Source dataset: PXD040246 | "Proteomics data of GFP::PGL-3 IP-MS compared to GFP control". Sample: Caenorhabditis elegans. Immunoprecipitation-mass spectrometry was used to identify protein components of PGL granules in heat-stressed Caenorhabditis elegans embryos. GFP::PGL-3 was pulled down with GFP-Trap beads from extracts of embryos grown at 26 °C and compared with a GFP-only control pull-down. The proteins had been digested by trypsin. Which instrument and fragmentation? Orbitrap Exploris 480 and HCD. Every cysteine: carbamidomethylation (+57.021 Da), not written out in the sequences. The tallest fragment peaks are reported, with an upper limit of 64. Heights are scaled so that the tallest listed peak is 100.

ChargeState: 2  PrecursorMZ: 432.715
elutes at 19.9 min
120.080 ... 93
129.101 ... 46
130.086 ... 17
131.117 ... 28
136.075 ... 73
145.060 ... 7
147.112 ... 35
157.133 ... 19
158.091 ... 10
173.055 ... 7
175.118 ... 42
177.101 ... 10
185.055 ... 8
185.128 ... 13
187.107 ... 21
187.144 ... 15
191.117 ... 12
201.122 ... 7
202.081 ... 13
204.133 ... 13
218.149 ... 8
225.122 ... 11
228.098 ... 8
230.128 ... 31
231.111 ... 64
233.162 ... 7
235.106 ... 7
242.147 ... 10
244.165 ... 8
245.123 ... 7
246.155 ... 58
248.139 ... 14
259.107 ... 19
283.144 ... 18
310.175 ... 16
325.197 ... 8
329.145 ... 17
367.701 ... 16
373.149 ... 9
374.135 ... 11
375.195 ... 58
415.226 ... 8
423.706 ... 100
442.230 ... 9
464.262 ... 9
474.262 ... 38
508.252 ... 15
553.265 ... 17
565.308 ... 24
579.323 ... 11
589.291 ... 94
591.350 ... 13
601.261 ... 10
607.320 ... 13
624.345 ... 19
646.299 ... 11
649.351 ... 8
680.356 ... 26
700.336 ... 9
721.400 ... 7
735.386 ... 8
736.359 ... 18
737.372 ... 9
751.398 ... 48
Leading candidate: QFDVEAR
How sure: almost certain
Modified residues: none
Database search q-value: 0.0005
Protein match: C2H2-type domain-containing protein (CELE_T20F7.1, O02169)
Position in protein: 558-564
Protein's organism: Caenorhabditis elegans
Precursor neutral mass: 863.415 Da
Assignments: 120.080 (immonium F), 158.091 (y1-NH3), 175.118 (y1), 246.155 (y2), 248.139 (a2), 259.107 (b2-NH3), 373.149 (b3-H2O), 374.135 (b3-NH3), 375.195 (y3), 423.706 (prec-H2O^2), 474.262 (y4), 589.291 (y5), 601.261 (b5-H2O), 736.359 (y6)